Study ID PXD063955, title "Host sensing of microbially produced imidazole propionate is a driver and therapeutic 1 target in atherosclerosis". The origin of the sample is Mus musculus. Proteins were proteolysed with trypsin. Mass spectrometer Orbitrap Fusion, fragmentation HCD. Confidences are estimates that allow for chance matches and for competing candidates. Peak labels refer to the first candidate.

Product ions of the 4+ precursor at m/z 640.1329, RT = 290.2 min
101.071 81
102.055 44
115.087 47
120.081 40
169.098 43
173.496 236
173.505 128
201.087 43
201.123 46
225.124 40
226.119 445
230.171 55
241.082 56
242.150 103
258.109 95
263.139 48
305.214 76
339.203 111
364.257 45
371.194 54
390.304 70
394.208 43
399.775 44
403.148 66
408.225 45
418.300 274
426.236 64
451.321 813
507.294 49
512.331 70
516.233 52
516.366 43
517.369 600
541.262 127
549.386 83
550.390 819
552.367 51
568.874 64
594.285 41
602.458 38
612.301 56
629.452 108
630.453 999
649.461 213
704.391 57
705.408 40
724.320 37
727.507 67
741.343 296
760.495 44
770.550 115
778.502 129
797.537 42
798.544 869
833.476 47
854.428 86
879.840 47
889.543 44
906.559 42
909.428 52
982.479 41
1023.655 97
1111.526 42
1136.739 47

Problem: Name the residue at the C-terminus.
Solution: Lysine, i.e. K.

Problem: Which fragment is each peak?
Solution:
y1 +K[TMTpro] 451.32
y2 +V 550.39
y3 +V 649.46
y4 +E 778.50
y5 +Q 906.56
b1 +[TMTpro]-L 418.30
b2 +V 517.37
b3 +L 630.45
b4 +P 727.51
b5 +A 798.54
b7 +PQ 1023.66
b8 +I 1136.74
y4-H2O 760.50
a1 390.30
a3 602.46
a5 770.55
int(PA) 169.10
int(AE) 201.09
int(IS) 201.12
int(PQ) 226.12
int(QI) 242.15
int(QE) 258.11
int(PQI) 339.20
int(ELQ) 371.19
int(PAPQ) 394.21
int(SDAE) 403.15
int(PQIS) 426.24
int(PAPQI) 507.29
int(PQISD) 541.26
int(PQISDA) 612.30
imm(Q) 101.07
imm(E) 102.06
whole tag 305.21

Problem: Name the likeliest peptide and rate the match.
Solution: [TMTpro]-LVLPAPQISDAELQEVVK[TMTpro]
Certainty: 99%